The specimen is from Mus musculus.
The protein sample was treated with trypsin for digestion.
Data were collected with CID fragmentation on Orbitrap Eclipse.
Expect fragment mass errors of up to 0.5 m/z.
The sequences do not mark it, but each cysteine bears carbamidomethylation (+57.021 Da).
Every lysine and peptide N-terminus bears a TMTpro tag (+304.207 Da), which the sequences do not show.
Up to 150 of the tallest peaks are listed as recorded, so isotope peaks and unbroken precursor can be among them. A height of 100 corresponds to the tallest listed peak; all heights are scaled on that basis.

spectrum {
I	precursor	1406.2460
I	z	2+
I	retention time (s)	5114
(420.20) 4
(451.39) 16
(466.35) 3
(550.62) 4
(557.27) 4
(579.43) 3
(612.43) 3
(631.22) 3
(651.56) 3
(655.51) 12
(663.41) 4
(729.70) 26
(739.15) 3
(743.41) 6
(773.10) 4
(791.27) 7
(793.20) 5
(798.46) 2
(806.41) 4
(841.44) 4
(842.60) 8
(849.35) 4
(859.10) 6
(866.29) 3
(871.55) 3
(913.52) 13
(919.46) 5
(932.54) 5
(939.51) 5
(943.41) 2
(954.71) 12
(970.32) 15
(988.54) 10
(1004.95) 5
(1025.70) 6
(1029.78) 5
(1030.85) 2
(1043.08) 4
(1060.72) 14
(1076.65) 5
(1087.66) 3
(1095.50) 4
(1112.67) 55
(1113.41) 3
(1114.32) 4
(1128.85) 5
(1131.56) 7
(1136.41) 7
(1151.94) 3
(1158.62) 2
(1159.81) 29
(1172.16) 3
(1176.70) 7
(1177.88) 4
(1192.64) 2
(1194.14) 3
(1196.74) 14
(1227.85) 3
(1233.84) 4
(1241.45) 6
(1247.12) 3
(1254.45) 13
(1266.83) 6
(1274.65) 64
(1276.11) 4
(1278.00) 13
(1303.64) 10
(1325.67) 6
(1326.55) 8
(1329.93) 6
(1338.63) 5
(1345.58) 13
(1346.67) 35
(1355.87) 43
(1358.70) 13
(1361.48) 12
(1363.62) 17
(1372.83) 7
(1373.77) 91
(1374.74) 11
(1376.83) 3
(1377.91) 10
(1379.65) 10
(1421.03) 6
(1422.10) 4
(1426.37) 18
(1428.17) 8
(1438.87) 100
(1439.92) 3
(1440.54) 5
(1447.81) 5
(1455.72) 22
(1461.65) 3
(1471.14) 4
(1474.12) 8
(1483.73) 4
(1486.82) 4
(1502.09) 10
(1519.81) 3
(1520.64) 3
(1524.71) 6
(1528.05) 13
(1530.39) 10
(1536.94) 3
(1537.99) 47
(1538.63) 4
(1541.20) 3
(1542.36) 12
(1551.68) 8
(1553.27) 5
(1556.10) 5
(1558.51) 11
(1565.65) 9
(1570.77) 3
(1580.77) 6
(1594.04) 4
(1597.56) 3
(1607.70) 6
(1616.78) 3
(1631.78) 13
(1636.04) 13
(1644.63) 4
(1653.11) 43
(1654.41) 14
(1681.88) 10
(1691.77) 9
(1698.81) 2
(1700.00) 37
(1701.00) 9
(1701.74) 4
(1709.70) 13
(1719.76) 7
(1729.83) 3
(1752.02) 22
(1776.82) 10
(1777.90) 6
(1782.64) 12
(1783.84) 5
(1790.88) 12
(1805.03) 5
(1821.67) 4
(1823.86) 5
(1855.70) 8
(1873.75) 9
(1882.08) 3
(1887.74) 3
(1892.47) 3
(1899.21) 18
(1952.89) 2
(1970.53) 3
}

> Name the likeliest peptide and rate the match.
{"DHGDLAFVDVPNDSSFQIVK": 0.99}

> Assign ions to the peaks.
451.39 -> y1 | 550.62 -> y2 | 729.70 -> b4 | 842.60 -> b5 | 913.52 -> b6 | 1025.70 -> y6 | 1060.72 -> b7 | 1112.67 -> y7 | 1159.81 -> b8 | 1196.74 -> y19++ | 1227.85 -> y8 | 1274.65 -> b9 | 1355.87 -> b10-H2O | 1373.77 -> b10 | 1374.74 -> b10 M+1 | 1438.87 -> y10 | 1439.92 -> y10 M+1 | 1537.99 -> y11 | 1636.04 -> y12-NH3 | 1653.11 -> y12 | 1681.88 -> b13-H2O | 1700.00 -> b13 | 1701.00 -> b13 M+1 | 1752.02 -> y13 | 1882.08 -> y14-NH3 | 1899.21 -> y14

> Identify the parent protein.
Arginase-1 (Arg1, Q61176), residues 49 to 68.